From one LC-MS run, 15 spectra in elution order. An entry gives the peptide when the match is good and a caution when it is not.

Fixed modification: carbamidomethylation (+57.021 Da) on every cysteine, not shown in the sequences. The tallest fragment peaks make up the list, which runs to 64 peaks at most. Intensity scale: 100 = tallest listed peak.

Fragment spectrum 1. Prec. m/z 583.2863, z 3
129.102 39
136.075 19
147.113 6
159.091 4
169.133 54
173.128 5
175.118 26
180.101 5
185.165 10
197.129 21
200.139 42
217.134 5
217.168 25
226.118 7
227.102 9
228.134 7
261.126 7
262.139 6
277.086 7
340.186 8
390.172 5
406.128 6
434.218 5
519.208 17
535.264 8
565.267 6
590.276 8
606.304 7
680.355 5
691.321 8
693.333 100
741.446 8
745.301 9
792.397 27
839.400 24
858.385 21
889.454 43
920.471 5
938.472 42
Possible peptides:
- IM[+15.9949]EEPELPVSATCVR as its M+1 isotope [0.99]
Modifications: oxidation on M2; Explained intensity: 49%; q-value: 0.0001
Ions assigned: y1 = 175.118 | b2-CH4SO = 197.129 | int(EP) = 227.102 | b2 = 261.126 | int(M[+15.9949]E) = 277.086 | int(PEL) = 340.186 | b3 = 390.172 | int(M[+15.9949]EE) = 406.128 | y3 = 434.218 | b4 = 519.208 | y4 = 535.264 | y5 = 606.304 | y6 = 693.333 | b6 = 745.301 | y7 = 792.397 | b7 = 858.385 | y8 = 889.454

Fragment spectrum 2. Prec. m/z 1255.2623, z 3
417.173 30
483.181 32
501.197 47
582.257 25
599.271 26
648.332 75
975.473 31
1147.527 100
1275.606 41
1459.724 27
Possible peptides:
- GSSNATVLGDDNVIGNNFGSGN[+0.9840]NVAIKGDNNVNSNSVK [0.10]
- GSSNATVLGDDN[+0.9840]VIGNNFGSGNNVAIKGDNNVNSNSVK [0.10]
- GSSNATVLGDDNVIGN[+0.9840]NFGSGNNVAIKGDNNVNSNSVK [0.10]
- GSSNATVLGDDNVIGNN[+0.9840]FGSGNNVAIKGDNNVNSNSVK [0.10]
Ions assigned for the first candidate: b5 = 417.173 | b6-NH3 = 501.197 | b7-H2O = 599.271 | y6 = 648.332 | y9 = 975.473 | y11 = 1147.527 | y12 = 1275.606 | y14 = 1459.724

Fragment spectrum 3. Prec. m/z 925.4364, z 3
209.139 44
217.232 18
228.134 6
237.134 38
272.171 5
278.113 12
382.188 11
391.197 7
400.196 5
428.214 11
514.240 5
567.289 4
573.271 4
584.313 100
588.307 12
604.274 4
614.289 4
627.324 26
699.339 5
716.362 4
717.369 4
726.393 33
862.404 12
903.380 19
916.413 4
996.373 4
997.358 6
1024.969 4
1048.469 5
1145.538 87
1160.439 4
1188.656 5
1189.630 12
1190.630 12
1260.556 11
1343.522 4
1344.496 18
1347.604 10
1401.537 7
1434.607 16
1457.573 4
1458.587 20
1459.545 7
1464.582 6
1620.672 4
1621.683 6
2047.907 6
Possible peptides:
- HVYNLVPSDKWSSDPWYDPSQPR as its M+1 isotope [0.99]
Modifications: none; Explained intensity: 71%; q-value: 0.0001
Ions assigned: a2 = 209.139 | int(NL) = 228.134 | b2 = 237.134 | y2 = 272.171 | int(YN) = 278.113 | b3-H2O = 382.188 | int(YNL) = 391.197 | b3 = 400.196 | int(PSDK) = 428.214 | b4 = 514.240 | y5-NH3 = 567.289 | y9 2+ = 573.271 | y5 = 584.313 | int(PSDKW) = 614.289 | b5 = 627.324 | y6 = 699.339 | b6 = 726.393 | y7 = 862.404 | y8 = 1048.469 | y9 = 1145.538 | y10 = 1260.556 | y11 = 1347.604 | y12 = 1434.607 | y17 = 2047.907

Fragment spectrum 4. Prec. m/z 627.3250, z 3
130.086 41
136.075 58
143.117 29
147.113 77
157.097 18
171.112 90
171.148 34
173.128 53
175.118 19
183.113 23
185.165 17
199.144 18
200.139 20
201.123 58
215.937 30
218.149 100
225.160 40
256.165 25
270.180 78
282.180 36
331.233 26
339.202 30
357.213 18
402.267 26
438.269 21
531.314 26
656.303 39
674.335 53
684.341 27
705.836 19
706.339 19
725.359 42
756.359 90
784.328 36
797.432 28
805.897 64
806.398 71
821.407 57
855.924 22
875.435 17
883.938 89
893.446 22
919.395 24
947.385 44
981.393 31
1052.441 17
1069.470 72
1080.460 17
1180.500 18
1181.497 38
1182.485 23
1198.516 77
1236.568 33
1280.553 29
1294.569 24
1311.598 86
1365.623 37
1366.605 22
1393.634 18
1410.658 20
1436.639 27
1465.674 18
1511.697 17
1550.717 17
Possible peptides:
- IGVVTVLEGENTDEALAK plus a sodium ion in place of a proton (+21.982 Da), site not determined [0.90]
Ions assigned: y1-NH3 = 130.086 | a2 = 143.117 | y1 = 147.113 | int(GV) = 157.097 | b2 = 171.112 | int(VV-CO) = 171.148 | int(VV) = 199.144 | y2-H2O = 200.139 | y2-NH3 = 201.123 | y2 = 218.149 | int(GVV) = 256.165 | b3 = 270.180 | y3 = 331.233 | int(GVVT) = 357.213 | y4 = 402.267 | y5 = 531.314 | y12 2+ = 656.303 | y13 2+ = 705.836 | y13 2+ isotope = 706.339 | y14 2+ = 756.359 | y15 2+ = 805.897 | y15 2+ isotope = 806.398 | y17-NH3 2+ = 875.435 | y17 2+ = 883.938 | y10-NH3 = 1052.441 | y10 = 1069.470 | y11-H2O = 1180.500 | y11-NH3 = 1181.497 | y11 = 1198.516 | y12-NH3 = 1294.569 | y12 = 1311.598 | y13-NH3 = 1393.634 | y13 = 1410.658

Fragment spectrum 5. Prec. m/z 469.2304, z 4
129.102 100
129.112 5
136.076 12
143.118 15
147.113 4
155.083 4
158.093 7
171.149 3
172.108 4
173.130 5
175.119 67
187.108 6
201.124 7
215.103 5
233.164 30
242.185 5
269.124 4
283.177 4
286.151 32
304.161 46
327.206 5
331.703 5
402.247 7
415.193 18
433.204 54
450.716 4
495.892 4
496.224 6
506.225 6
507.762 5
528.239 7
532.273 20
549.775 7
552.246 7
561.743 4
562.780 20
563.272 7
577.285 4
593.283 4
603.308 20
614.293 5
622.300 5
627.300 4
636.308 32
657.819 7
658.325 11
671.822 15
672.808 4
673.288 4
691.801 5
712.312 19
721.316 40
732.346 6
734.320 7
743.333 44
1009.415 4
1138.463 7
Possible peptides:
- FLKPGFEAITEAVEER with a calcium ion in place of two protons (+37.947 Da); the site is not settled [0.40]
Ions assigned: imm(R) = 129.112 | int(PG) = 155.083 | y1-NH3 = 158.093 | y1 = 175.119 | a2 = 233.164 | int(LK) = 242.185 | int(KPG) = 283.177 | y2-H2O = 286.151 | y2 = 304.161 | y3-H2O = 415.193 | y3 = 433.204 | y9 2+ = 528.239 | y4 = 532.273 | y5 = 603.308 | b11-H2O 2+ = 627.300 | b11 2+ = 636.308 | b12 2+ = 671.822 | y13-H2O 2+ = 734.320 | y13 2+ = 743.333

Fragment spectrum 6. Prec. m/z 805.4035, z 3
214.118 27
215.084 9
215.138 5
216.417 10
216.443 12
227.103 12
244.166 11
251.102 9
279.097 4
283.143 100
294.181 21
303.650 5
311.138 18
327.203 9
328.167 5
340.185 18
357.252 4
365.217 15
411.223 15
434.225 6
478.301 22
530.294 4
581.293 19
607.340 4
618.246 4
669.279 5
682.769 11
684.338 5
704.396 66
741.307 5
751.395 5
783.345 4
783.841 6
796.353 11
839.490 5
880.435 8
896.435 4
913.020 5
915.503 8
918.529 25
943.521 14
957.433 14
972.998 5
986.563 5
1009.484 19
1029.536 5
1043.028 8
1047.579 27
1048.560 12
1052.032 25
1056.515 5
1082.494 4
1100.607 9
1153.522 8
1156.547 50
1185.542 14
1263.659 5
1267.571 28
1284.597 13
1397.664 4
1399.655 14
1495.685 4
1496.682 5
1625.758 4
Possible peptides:
- YFGTDGVRGEANVELTPELAFK as its M+1 isotope [0.99]
Modifications: none; Explained intensity: 56%; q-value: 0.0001
Ions assigned: int(NV) = 214.118 | int(LT) = 215.138 | int(PE) = 227.103 | a2 = 283.143 | y2 = 294.181 | b2 = 311.138 | int(PEL) = 340.185 | y3 = 365.217 | int(PELA) = 411.223 | y4 = 478.301 | y5 = 607.340 | y6 = 704.396 | b8 = 896.435 | y17 2+ = 915.503 | y8 = 918.529 | y18 2+ = 972.998 | y20-H2O 2+ = 1043.028 | y9 = 1047.579 | y20 2+ = 1052.032 | b10 = 1082.494 | b11 = 1153.522 | b12 = 1267.571 | b14 = 1495.685 | b14 isotope = 1496.682

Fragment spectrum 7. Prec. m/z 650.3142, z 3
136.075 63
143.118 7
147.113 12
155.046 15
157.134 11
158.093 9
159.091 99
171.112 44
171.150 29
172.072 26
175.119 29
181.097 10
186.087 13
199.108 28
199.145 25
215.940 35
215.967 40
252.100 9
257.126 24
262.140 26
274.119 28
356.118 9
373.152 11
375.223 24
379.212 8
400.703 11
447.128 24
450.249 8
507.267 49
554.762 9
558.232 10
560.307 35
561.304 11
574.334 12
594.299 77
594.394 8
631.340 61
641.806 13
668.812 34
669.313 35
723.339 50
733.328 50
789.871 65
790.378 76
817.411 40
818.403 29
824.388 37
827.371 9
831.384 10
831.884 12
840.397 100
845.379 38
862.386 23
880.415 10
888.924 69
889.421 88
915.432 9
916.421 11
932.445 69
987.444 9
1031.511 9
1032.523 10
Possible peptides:
- VVICGGGDSAVDWANALDK as its M+2 isotope [0.99]
Modifications: only the fixed ones; Explained intensity: 31%; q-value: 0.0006
Ions assigned: y1 = 147.113 | imm(W) = 159.091 | a2 = 171.150 | int(GGG) = 172.072 | b2 = 199.145 | int(ANA) = 257.126 | y2 = 262.140 | int(DWA) = 373.152 | y3 = 375.223 | y7-NH3 2+ = 400.703 | y5 = 560.307 | y6 = 631.340 | y7 = 817.411 | b9-H2O = 827.371 | b9 = 845.379 | b10 = 916.421 | y8 = 932.445 | y9 = 1031.511 | y9 isotope = 1032.523

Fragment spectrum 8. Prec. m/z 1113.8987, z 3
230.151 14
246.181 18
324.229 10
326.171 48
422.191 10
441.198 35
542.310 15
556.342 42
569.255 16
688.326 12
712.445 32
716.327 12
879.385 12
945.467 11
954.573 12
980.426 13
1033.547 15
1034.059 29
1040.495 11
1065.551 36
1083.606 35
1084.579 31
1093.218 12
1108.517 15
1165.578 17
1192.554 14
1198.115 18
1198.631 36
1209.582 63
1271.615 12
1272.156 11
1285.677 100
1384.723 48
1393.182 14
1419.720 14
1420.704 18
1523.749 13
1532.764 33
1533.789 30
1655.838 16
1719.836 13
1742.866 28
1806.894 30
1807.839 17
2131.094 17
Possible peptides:
- KTPEVDQFYTPLLSSTM[+15.9949]VSDELERPNVVK as its M+1 isotope [0.99]
Modifications: oxidation on M17; Explained intensity: 63%; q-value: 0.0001
Ions assigned: b2 = 230.151 | y2 = 246.181 | int(PLL) = 324.229 | int(PEV) = 326.171 | int(PEVD) = 441.198 | y9 2+ = 542.310 | y5 = 556.342 | int(PEVDQ) = 569.255 | y6 = 712.445 | int(PEVDQF) = 716.327 | b8 = 945.467 | y8 = 954.573 | y19 2+ = 1065.551 | y9 = 1083.606 | b9 = 1108.517 | b10-NH3 = 1192.554 | y10 = 1198.631 | b10 = 1209.582 | y11 = 1285.677 | y12 = 1384.723 | b12 = 1419.720 | y15 = 1719.836 | y16 = 1806.894

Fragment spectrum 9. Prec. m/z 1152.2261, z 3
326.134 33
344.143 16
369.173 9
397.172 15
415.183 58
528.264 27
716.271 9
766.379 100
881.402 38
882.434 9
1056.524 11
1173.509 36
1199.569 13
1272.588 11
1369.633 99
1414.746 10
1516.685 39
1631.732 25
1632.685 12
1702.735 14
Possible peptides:
- EVDAIIDGKDPVEIKEADFPVYEN[+0.9840]GFSQATR as its M+1 isotope [0.90]
Modifications: deamidation on N24; Explained intensity: 92%
Ions assigned: b3-H2O = 326.134 | b3 = 344.143 | b4-H2O = 397.172 | b4 = 415.183 | b5 = 528.264 | y7 = 766.379 | y8 = 881.402 | b10 = 1056.524 | y10 = 1173.509 | y21 2+ = 1199.569 | y11 = 1272.588 | y12 = 1369.633 | y13 = 1516.685 | y14 = 1631.732 | y15 = 1702.735

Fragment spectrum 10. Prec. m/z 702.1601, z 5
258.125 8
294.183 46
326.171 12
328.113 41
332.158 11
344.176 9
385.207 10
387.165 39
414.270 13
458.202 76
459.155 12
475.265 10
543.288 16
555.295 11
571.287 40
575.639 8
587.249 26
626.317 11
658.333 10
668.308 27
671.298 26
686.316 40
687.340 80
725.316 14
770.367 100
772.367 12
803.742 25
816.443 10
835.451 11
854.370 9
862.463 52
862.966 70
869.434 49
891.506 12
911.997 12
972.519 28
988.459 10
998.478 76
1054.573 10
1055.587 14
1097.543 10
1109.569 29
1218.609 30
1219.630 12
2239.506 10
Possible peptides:
- GSGDKPEVVEVPDDMKVPYAAVIHHEAEVIFK as its M+1 isotope [0.90]
Modifications: none; Explained intensity: 58%; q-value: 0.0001
Ions assigned: y2 = 294.183 | int(PEV) = 326.171 | int(PDD) = 328.113 | int(PYA) = 332.158 | int(PDDM) = 459.155 | y9 2+ = 555.295 | int(PDDMK) = 587.249 | b7 = 671.298 | int(PDDMKV) = 686.316 | b8 = 770.367 | y21 3+ = 803.742 | y7 = 835.451 | y15 2+ = 862.463 | y15 2+ isotope = 862.966 | b9 = 869.434 | y16 2+ = 911.997 | y8 = 972.519 | b10 = 998.478 | b11 = 1097.543 | y9 = 1109.569

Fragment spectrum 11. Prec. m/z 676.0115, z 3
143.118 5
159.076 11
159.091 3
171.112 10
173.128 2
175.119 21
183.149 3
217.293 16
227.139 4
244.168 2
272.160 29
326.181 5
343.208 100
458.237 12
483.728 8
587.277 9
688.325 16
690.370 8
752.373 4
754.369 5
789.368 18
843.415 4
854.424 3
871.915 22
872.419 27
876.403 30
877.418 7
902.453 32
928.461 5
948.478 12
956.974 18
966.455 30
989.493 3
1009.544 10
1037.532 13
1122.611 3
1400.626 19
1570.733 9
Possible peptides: unidentified

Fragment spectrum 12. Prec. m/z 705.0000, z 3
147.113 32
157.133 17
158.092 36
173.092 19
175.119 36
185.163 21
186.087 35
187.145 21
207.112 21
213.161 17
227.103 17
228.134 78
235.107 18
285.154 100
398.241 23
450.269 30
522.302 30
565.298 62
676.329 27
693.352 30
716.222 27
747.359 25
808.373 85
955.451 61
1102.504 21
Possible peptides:
- NAVIYASYEFFDQN[+0.9840]GFVK [0.98]
Modifications: deamidation on N14; Precursor error: -2.8 ppm; Explained intensity: 70%; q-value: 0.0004
Ions assigned: y1 = 147.113 | a2 = 158.092 | int(VI-CO) = 185.163 | b2 = 186.087 | int(YA-CO) = 207.112 | int(VI) = 213.161 | int(YA) = 235.107 | b3 = 285.154 | b4 = 398.241 | y4 = 450.269 | y5 = 565.298 | y6-NH3 = 676.329 | y6 = 693.352 | y7 = 808.373 | y8 = 955.451 | y9 = 1102.504

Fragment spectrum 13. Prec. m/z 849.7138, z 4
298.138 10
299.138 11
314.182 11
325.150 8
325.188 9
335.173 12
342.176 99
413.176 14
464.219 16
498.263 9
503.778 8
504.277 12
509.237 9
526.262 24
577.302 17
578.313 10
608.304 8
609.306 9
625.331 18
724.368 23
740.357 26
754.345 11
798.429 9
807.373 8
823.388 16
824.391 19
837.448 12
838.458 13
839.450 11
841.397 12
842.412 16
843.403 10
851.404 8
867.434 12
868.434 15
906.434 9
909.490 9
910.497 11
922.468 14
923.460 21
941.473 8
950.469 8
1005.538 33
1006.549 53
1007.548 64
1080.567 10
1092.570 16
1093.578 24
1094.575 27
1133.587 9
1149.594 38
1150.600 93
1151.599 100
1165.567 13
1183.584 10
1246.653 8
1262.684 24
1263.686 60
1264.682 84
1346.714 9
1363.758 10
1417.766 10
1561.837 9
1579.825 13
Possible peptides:
- LIQAFAPGIPQVYYVGFLAGKNDLELLESTK as its M+1 isotope [0.35]
Ions assigned: y15 2+ = 839.450 | y19 2+ = 1080.567 | y30 3+ = 1094.575 | y12 = 1346.714 | y13 = 1417.766 | b14 = 1561.837

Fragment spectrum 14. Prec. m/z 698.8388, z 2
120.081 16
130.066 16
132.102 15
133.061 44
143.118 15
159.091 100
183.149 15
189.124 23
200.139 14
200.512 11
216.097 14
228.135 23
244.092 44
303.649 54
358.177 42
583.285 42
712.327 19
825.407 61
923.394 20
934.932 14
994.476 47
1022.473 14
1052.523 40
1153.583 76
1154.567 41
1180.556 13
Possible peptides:
- DQTNILESVWGL + a sodium ion in place of a proton (+21.982 Da) (site open) [0.90]
Ions assigned: y1 = 132.102 | imm(W) = 159.091 | y2 = 189.124 | int(NI-CO) = 200.139 | a2 = 216.097 | int(NI) = 228.135 | b2 = 244.092 | y6 = 712.327 | y7 = 825.407 | b8 = 923.394 | a9 = 994.476 | b9 = 1022.473 | y9 = 1052.523 | y10 = 1153.583

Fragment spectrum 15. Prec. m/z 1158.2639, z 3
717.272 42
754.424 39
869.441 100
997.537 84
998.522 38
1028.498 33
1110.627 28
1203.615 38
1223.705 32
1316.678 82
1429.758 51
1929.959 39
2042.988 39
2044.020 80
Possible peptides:
- KSALELGGNDAFLILEDADFELLKDTIFFAR as its M+1 isotope [0.90]
Modifications: none; Explained intensity: 68%; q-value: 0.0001
Ions assigned: y6 = 754.424 | y7 = 869.441 | y8 = 997.537 | y9 = 1110.627 | b12 = 1203.615 | y10 = 1223.705 | b13 = 1316.678 | b14 = 1429.758 | y16 = 1929.959

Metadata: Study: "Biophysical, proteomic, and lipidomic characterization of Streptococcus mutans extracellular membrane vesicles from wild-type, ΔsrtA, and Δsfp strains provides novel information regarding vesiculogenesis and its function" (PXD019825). The sample analysed here came from Streptococcus mutans serotype C. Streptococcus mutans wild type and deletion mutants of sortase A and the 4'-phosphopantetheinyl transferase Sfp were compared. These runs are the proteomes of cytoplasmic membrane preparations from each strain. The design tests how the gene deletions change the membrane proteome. Conditions of this sample: material: cytoplasmic membrane; medium: Terleckyj defined medium; genotype: srtA deletion. Digestion: trypsin. Analysis was carried out on Q Exactive HF.